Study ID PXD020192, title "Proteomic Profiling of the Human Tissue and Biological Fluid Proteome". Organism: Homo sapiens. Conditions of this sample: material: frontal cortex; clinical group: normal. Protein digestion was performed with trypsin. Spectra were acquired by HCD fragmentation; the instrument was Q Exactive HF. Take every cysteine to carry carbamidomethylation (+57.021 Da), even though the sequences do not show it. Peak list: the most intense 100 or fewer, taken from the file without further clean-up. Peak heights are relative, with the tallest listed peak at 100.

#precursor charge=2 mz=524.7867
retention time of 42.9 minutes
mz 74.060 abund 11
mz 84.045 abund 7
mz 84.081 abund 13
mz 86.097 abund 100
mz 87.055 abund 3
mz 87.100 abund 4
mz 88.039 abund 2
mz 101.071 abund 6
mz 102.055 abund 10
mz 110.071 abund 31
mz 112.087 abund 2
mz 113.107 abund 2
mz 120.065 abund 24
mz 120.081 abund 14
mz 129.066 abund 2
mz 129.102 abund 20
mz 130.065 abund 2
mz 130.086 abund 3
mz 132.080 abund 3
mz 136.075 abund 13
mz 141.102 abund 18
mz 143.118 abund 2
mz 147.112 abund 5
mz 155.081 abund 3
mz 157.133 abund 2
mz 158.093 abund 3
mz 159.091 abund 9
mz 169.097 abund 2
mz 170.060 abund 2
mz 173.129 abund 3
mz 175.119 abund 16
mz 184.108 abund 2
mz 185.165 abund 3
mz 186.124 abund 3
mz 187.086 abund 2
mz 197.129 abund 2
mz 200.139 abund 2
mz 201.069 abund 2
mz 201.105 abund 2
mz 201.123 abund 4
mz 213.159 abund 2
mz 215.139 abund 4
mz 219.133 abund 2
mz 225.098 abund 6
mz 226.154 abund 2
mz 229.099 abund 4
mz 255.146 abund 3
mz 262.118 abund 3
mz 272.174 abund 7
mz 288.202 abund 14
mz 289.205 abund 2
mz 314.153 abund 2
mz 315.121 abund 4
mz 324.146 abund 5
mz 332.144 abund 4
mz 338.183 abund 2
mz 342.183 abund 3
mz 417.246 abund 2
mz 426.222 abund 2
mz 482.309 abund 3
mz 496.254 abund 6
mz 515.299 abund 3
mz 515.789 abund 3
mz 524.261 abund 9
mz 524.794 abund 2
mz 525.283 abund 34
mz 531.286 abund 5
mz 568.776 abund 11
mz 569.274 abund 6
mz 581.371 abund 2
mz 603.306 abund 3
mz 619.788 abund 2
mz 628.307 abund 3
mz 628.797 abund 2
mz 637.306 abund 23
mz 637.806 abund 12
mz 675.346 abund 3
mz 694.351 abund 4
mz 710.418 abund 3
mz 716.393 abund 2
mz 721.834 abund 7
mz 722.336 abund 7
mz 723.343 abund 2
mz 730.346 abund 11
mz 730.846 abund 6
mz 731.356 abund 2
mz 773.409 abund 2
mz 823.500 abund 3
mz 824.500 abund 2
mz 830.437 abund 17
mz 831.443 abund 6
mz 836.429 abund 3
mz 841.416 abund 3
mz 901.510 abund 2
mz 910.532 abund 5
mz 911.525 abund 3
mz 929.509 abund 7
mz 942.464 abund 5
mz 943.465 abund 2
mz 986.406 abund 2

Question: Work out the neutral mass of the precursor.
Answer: In daltons, 1047.559, from (m/z − 1.00728) × 2.

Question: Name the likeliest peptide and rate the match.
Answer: KPTEFIGGVT
Confidence: high
Alternatives: none

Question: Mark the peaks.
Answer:
74.060	imm(T)
84.045	imm(E-H2O)
84.081	imm(K-NH3)
86.097	imm(L/I)
87.100	imm(L/I) M+1
102.055	y(1)-H2O
120.065	y(1)
120.081	imm(F)
201.123	y(2)-H2O
219.133	y(2)
226.154	b(2)
515.789	precursor-H2O++
603.306	b(5)
716.393	b(6)
773.409	b(7)
830.437	b(8)
831.443	b(8) M+1
901.510	a(9)
929.509	b(9)

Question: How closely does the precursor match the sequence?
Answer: Computed m/z 524.7873, giving -1.2 ppm error.

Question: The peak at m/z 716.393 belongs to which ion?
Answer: m/z 716.393 represents b(6), namely the first 6 residues (KPTEFI), charge 1+.